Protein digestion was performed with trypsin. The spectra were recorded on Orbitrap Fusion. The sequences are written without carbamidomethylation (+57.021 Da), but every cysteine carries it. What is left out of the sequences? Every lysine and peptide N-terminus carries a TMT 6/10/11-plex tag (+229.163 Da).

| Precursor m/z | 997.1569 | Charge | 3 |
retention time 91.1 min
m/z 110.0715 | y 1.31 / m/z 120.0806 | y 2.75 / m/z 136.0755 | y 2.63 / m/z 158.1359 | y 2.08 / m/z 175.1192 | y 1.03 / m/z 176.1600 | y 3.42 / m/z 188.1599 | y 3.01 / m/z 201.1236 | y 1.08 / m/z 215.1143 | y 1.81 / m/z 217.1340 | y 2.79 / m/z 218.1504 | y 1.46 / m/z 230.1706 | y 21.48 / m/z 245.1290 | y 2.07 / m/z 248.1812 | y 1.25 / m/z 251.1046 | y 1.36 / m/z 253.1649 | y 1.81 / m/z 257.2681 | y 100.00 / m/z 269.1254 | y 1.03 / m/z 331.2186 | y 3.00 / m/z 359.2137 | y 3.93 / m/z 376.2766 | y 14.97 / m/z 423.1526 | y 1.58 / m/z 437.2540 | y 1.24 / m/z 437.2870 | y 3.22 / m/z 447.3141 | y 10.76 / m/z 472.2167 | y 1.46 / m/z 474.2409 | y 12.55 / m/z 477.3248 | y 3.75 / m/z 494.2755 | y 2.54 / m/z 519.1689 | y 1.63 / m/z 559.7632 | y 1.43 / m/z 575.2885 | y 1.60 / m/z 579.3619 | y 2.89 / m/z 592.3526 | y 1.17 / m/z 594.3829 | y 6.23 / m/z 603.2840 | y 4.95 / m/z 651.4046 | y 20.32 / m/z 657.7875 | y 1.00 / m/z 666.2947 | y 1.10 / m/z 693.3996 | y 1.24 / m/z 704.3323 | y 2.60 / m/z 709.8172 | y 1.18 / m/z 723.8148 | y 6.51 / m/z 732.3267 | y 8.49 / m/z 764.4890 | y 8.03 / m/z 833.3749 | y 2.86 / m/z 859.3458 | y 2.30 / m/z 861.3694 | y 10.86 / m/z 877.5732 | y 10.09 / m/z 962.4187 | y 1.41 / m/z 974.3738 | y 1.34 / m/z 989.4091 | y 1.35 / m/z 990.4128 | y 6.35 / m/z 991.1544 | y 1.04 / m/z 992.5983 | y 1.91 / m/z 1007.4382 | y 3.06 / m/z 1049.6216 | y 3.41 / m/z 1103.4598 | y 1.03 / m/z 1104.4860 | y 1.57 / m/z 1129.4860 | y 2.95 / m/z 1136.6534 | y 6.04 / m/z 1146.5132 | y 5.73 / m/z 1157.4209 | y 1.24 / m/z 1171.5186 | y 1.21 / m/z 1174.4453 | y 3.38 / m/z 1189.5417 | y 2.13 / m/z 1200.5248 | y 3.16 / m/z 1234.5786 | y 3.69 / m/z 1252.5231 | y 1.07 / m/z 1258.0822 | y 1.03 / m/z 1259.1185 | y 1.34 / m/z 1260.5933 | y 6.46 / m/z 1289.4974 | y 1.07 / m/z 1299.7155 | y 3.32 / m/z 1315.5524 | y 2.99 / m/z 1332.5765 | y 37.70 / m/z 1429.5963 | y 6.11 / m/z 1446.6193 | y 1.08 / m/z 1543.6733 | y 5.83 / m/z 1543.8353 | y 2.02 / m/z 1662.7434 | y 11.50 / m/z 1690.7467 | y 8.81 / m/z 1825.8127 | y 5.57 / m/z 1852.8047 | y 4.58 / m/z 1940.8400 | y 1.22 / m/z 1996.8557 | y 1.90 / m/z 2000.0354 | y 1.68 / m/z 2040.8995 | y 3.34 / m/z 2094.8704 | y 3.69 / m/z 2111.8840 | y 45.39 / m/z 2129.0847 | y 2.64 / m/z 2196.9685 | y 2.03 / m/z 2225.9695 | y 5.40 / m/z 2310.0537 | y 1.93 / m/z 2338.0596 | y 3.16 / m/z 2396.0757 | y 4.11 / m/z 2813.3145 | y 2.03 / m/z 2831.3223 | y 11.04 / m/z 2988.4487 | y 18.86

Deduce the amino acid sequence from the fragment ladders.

The neutral mass calculated from the precursor m/z 997.1569 and charge 3+ is 2988.449 Da.

y series from the C-terminal end, starting value H2O + H+ (19.018):
y1 376.2766: +357.2588 = K(+229.16)
y2 447.3141: +71.0375 = A
y3 594.3829: +147.0688 = F
y4 651.4046: +57.0217 = G
y5 764.4890: +113.0844 = L/I
y6 877.5732: +113.0842 = L/I
y7 992.5983: +115.0251 = D
y8 1049.6216: +57.0233 = G
y9 1136.6534: +87.0318 = S
y10 1299.7155: +163.0621 = Y
y12 1543.8353: +244.1198 = a gap that fits F + P, or L/I + M (order open)
y(n) 2000.0354: +456.2001 = a gap, left open
y(n) 2129.0847: +129.0493 = E
The gap from the last y ion to the whole peptide (MH+) is 860.37, which corresponds to a gap, left open

Here is the b series, read from the N-terminus and starting from a proton (1.007):
b1 359.2137: +358.2064 = E with the terminal +229.16
b2 474.2409: +115.0272 = D
b3 603.2840: +129.0431 = E
b4 732.3267: +129.0427 = E
b5 861.3694: +129.0427 = E
b6 990.4128: +129.0434 = E
b7 1146.5132: +156.1004 = R
b(n) 1332.5765: +186.0633 = a gap that fits W, or A + D, or E + G (order open)
b(n) 1446.6193: +114.0428 = N
b(n) 1543.6733: +97.0540 = P
b(n) 1690.7467: +147.0734 = F
b(n) 1940.8400: +250.0933 = a gap that fits S + Y (order open)
b(n) 2225.9695: +285.1295 = a gap that fits E + R, or V + W (order open)
b(n) 2396.0757: +170.1062 = a gap that fits A + V, or G + L/I (order open)
What remains between the final b ion and the whole peptide (MH+, less water)? 575.37 = a gap, left open

That gives EDEEEER[186.0633]NPFYSGDLLGFAK; these steps do not settle the rest. Read L as L or I.

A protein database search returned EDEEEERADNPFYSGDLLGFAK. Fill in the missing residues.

AD weighs 186.064, for the gap of 186.0633.
The peptide's calculated mass is 2988.439 Da.

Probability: 0.99
Fragment annotation: imm F at 120.0806 | imm Y at 136.0755 | internal PF-CO at 217.1340 | intact tag at 230.1706 | internal PF at 245.1290 | internal YS at 251.1046 | a1 at 331.2186 | b1 at 359.2137 | y1 at 376.2766 | internal YSGD at 423.1526 | y2 at 447.3141 | internal ERAD at 472.2167 | b2 at 474.2409 | a3 at 575.2885 | y3 at 594.3829 | b3 at 603.2840 | y4 at 651.4046 | b9-H2O^2 at 657.7875 | a4 at 704.3323 | b10^2 at 723.8148 | b4 at 732.3267 | y5 at 764.4890 | a5 at 833.3749 | b5 at 861.3694 | y6 at 877.5732 | b14-NH3^2 at 962.4187 | b6 at 990.4128 | prec-H2O^3 at 991.1544 | y7 at 992.5983 | y8 at 1049.6216 | b17-H2O^2 at 1104.4860 | b7-NH3 at 1129.4860 | y9 at 1136.6534 | b7 at 1146.5132 | b19-H2O^2 at 1189.5417 | b8-NH3 at 1200.5248 | y10 at 1299.7155 | b9-NH3 at 1315.5524 | b9 at 1332.5765 | b10-NH3 at 1429.5963 | b10 at 1446.6193 | b11 at 1543.6733 | y12 at 1543.8353 | a12 at 1662.7434 | b12 at 1690.7467 | b14 at 1940.8400 | y16 at 2000.0354 | b16-H2O at 2094.8704 | y17 at 2129.0847 | b17 at 2225.9695 | b19 at 2396.0757